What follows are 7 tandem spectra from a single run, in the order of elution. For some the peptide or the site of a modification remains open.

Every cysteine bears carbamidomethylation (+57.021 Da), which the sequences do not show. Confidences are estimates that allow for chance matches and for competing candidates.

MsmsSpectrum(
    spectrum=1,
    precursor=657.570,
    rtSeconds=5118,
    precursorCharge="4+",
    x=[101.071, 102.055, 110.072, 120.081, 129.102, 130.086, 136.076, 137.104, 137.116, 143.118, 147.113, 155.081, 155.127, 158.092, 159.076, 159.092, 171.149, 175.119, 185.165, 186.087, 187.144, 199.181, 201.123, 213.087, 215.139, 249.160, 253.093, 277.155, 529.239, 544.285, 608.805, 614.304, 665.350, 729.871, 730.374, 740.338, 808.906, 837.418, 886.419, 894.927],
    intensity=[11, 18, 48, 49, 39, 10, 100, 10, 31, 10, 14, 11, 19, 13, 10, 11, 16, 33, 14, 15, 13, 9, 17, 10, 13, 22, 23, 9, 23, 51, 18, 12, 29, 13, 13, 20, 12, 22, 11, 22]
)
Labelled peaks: 175.119 y1; 544.285 y9^2+; 608.805 y10^2+; 665.350 y11^2+; 729.871 y12^2+; 808.906 y14^2+; 837.418 y15^2+; 894.927 y16^2+; 277.155 b2; 529.239 b4; 740.338 b6; 158.092 y1-NH3; 886.419 y16-NH3^2+; 249.160 a2; 159.076 internal-GT; 213.087 internal-DP; 253.093 internal-HD; 102.055 immonium E; 110.072 immonium H; 136.076 immonium Y; 730.374 y12^2+ M+1
What it could be:
- LYHDPNVN(deam)GGTELEPVEGNPYRR, 98%
Mods: deamidation on N8; Calculated mass: 2626.2412 Da

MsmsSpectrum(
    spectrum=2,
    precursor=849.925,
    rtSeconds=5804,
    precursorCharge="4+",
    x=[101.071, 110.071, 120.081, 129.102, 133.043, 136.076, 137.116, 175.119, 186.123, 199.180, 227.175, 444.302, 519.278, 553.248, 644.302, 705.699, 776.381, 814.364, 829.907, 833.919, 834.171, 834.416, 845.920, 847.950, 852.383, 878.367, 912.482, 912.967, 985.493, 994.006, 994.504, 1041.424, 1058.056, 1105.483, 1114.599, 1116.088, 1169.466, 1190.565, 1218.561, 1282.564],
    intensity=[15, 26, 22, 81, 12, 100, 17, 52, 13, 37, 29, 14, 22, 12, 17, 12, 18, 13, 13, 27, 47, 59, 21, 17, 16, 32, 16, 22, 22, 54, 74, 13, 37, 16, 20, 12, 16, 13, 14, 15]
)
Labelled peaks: 175.119 y1; 444.302 y3; 847.950 y15^2+; 912.482 y16^2+; 994.006 y17^2+; 1058.056 y18^2+; 705.699 y18^3+; 1114.599 y19^2+; 644.302 b6; 878.367 b8; 1041.424 b9; 1169.466 b10; 1282.564 b11; 985.493 y17-NH3^2+; 814.364 b8-CH4SO; 833.919 precursor-CH4SO^4+; 186.123 internal-GK; 101.071 immonium Q; 110.071 immonium H; 136.076 immonium Y; 834.171 precursor-CH4SO^4+ M+1; 834.416 precursor-CH4SO^4+ M+2; 994.504 y17^2+ M+1
What it could be:
- SRAEAESM(ox)YQIKYEELQSLAGKHGDDLRR, 90%
Mods: oxidation on M8; Calculated mass: 3395.6528 Da

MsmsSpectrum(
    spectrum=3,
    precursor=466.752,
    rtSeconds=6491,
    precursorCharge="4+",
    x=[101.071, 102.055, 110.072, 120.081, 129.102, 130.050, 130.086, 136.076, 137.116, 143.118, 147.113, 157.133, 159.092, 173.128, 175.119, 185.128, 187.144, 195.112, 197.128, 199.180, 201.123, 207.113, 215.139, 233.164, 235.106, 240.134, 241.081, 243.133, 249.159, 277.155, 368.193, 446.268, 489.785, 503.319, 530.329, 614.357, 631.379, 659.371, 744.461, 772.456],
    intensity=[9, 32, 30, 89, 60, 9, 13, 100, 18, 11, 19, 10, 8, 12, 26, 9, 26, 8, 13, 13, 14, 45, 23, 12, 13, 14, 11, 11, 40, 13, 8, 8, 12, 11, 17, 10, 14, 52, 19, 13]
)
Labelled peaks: 147.113 y1; 503.319 y4; 631.379 y5; 744.461 y6; 446.268 y7^2+; 489.785 y8^2+; 129.102 y1-H2O; 130.086 y1-NH3; 614.357 y5-NH3; 240.134 b2-H2O; 368.193 b3-H2O; 102.055 a1; 101.071 immonium Q; 120.081 immonium F
What it could be:
- EKQEEELSFLQDKLK, 90%
Mods: none; Calculated mass: 1862.9626 Da

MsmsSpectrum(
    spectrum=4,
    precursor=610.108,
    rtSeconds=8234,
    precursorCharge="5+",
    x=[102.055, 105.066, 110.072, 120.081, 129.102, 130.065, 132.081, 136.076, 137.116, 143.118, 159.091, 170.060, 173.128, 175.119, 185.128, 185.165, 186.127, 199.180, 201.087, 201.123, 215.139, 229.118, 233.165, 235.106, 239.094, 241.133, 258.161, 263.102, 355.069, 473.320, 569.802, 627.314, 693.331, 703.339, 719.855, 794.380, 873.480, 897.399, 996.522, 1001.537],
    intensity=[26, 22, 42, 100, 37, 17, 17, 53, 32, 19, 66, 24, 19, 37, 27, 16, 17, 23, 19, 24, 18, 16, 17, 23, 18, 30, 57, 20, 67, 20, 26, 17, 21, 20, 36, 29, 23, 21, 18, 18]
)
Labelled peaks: 175.119 y1; 473.320 y4; 873.480 y8; 1001.537 y9; 569.802 y10^2+; 627.314 y11^2+; 719.855 y13^2+; 258.161 a2; 102.055 immonium E; 110.072 immonium H; 120.081 immonium F; 159.091 immonium W
What it could be:
- WVGGQHPCFIIAEIGQN(deam)HQGDLDVAKR, 80%
- WVGGQHPCFIIAEIGQ(deam)NHQGDLDVAKR, 5%

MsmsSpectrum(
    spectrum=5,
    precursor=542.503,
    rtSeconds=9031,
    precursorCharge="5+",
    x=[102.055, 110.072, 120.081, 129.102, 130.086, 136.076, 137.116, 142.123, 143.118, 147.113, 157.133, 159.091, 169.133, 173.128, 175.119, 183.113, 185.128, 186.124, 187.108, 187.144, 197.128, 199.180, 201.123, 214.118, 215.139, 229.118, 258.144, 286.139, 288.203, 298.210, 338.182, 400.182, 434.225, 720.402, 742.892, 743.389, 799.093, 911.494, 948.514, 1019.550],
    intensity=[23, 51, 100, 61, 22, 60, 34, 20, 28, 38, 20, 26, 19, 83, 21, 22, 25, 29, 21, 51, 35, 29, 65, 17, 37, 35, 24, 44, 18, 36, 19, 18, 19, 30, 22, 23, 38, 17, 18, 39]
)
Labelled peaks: 147.113 y1; 434.225 y4; 742.892 y13^2+; 799.093 y22^3+; 215.139 b2; 129.102 y1-H2O; 130.086 y1-NH3; 258.144 y2-H2O; 197.128 b2-H2O; 187.144 a2; 102.055 immonium E; 110.072 immonium H; 120.081 immonium F; 743.389 y13^2+ M+1
What it could be:
- LTVDEAVRAGLVGPEFHEKLLSAEK, 60%
- other, 40%

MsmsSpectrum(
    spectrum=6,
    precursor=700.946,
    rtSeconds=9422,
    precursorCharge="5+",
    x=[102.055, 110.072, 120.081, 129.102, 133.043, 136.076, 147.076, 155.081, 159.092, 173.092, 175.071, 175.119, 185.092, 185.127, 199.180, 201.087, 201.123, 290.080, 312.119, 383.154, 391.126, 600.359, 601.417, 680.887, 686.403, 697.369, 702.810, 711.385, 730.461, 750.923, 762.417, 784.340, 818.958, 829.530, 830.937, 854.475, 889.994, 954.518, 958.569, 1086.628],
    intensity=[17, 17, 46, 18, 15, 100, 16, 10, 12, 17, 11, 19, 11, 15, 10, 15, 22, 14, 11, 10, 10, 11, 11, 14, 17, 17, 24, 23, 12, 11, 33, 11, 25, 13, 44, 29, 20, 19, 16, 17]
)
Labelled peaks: 175.119 y1; 601.417 y5; 730.461 y6; 829.530 y7; 958.569 y8; 1086.628 y9; 600.359 y10^2+; 686.403 y12^2+; 750.923 y13^2+; 830.937 y14^2+; 175.071 b2; 147.076 a2; 155.081 internal-TA-H2O; 173.092 internal-TA; 185.092 internal-SP; 185.127 internal-AL; 201.123 internal-SL; 290.080 internal-CE; 391.126 internal-CET; 102.055 immonium E; 110.072 immonium H; 120.081 immonium F; 133.043 immonium C(cam); 136.076 immonium Y
What it could be:
- SSPSFSSLHYQDAGNYVCETALQEVEGLKKR, 90%
Mods: only the fixed ones; Calculated mass: 3499.6678 Da

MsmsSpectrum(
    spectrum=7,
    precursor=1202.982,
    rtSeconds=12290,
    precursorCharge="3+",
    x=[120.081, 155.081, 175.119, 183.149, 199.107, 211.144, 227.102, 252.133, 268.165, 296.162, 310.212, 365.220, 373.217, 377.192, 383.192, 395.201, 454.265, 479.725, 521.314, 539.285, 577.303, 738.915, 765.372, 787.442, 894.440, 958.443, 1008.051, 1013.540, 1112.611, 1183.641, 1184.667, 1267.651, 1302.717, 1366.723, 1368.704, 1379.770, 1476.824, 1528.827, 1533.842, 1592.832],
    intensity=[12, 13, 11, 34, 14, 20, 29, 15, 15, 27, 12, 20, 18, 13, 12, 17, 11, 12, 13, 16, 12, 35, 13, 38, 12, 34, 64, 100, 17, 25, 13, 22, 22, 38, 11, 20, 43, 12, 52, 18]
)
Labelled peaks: 175.119 y1; 373.217 y3; 577.303 y5; 787.442 y7; 1013.540 y9; 1112.611 y10; 1183.641 y11; 1379.770 y13; 1476.824 y14; 738.915 y14^2+; 1533.842 y15; 1008.051 y20^2+; 395.201 b4; 958.443 b9; 479.725 b9^2+; 1267.651 b12; 1366.723 b13; 252.133 y4-NH3^2+; 377.192 b4-H2O; 1302.717 b13-CH4SO; 155.081 internal-GP; 183.149 internal-PI-CO; 199.107 internal-PT; 211.144 internal-PI; 227.102 internal-PE; 268.165 internal-VPA; 296.162 internal-PPT; 310.212 internal-PIV; 365.220 internal-PPVA; 383.192 internal-PPTS; 539.285 internal-PPTSVG; 120.081 immonium F
What it could be:
- HASVPATFM(ox)PIVVPEPPTSVGPPVAVPEPIGFPTR, 90%
Mods: oxidation on M9; Calculated mass: 3605.8956 Da

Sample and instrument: organism=Homo sapiens. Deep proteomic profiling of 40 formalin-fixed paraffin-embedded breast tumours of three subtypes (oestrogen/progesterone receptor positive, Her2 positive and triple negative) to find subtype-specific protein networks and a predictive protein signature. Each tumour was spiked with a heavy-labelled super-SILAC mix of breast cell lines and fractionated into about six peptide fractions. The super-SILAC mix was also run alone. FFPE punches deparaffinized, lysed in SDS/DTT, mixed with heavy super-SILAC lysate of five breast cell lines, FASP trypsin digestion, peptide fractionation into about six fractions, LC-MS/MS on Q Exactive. Sample details: material: breast tumour tissue (FFPE) spiked with super-SILAC mix. Protease used: trypsin. The experiment used HCD for fragmentation.